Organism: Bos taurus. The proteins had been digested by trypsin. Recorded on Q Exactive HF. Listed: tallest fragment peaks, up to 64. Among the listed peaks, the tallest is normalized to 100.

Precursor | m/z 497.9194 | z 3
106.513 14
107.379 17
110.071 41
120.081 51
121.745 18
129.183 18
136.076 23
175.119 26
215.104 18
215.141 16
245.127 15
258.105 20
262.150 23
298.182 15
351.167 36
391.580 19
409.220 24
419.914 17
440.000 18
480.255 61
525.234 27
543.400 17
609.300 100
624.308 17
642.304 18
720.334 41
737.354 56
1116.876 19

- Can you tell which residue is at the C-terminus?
  Arginine [R].

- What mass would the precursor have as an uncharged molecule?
  Take the m/z, subtract 1.00728, multiply what remains by 3, and you get 1490.736 Da.

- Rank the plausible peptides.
  ENGIEVLQEAFSR
Match confidence: high
Lower-ranked matches: none in contention

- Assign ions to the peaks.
  120.081 is immonium F; 175.119 is y(1); 245.127 is y(2)-NH3; 258.105 is int(QE); 262.150 is y(2); 409.220 is y(3); 480.255 is y(4); 525.234 is b(5)-H2O; 609.300 is y(5); 624.308 is b(6)-H2O; 642.304 is b(6); 720.334 is y(6)-NH3; 737.354 is y(6)

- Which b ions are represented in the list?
  b6.

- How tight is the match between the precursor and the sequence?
  -0.1 ppm, based on a calculated m/z of 497.9195.